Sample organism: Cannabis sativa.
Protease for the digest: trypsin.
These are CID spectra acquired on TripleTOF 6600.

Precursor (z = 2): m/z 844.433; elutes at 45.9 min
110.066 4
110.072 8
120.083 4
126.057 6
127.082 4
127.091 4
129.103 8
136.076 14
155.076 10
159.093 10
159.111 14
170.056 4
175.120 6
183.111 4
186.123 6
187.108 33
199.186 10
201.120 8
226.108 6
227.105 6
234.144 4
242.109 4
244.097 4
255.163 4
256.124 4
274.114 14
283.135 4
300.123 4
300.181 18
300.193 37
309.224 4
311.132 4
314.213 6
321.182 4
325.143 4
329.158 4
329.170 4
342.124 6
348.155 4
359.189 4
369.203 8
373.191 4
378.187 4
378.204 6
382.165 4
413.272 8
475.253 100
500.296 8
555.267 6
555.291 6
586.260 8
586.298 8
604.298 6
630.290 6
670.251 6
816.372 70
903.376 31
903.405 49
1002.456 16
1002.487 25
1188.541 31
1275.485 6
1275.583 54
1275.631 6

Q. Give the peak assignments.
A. 234.144 = y2 +SK, 321.182 = y3 +S, 378.204 = y4 +G, 475.253 = y5 +P, 604.298 = y6 +E, 816.372 = y8 +PD, 903.405 = y9 +S, 1002.487 = y10 +V, 1188.541 = y11 +W, 1275.583 = y12 +S, 187.108 = b2 +SV, 300.193 = b3 +I, 413.272 = b4 +I, 129.103 = y1-H2O, 586.260 = y11-NH3^2, 159.111 = a2, 159.093 = imm. W

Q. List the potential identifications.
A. SVIISWVSPDEPGSSK [high, 99%]